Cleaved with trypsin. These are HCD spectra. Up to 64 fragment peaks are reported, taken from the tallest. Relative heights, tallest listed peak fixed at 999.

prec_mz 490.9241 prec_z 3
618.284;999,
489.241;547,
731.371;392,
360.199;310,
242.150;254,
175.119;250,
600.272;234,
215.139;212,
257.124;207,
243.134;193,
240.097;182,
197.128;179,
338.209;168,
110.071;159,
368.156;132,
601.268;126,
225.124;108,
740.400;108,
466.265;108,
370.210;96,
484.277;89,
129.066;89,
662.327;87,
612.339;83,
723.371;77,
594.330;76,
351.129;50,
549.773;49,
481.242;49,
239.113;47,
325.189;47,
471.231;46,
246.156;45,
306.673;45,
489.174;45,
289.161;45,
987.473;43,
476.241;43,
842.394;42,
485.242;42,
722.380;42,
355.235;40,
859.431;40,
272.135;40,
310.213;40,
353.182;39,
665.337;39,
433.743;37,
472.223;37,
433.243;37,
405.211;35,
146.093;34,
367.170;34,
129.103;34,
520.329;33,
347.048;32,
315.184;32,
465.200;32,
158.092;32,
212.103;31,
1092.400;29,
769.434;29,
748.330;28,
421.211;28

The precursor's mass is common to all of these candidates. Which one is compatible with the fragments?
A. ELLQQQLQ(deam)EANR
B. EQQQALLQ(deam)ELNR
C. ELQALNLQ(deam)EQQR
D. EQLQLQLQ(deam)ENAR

Option: A; peptide: ELLQQQLQ(deam)EANR.

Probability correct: 99%
Peak assignments: 175.119 -> y1 | 289.161 -> y2 | 360.199 -> y3 | 489.241 -> y4 | 618.284 -> y5 | 731.371 -> y6 | 859.431 -> y7 | 987.473 -> y8 | 243.134 -> b2 | 484.277 -> b4 | 612.339 -> b5 | 740.400 -> b6 | 158.092 -> y1-NH3 | 272.135 -> y2-NH3 | 471.231 -> y4-H2O | 472.223 -> y4-NH3 | 600.272 -> y5-H2O | 601.268 -> y5-NH3 | 842.394 -> y7-NH3 | 421.211 -> y7-H2O++ | 225.124 -> b2-H2O | 338.209 -> b3-H2O | 466.265 -> b4-H2O | 594.330 -> b5-H2O | 722.380 -> b6-H2O | 723.371 -> b6-NH3 | 215.139 -> a2 | 485.242 -> precursor-NH3+++ | 242.150 -> int LQ | 257.124 -> int QQ | 355.235 -> int LLQ | 370.210 -> int LQQ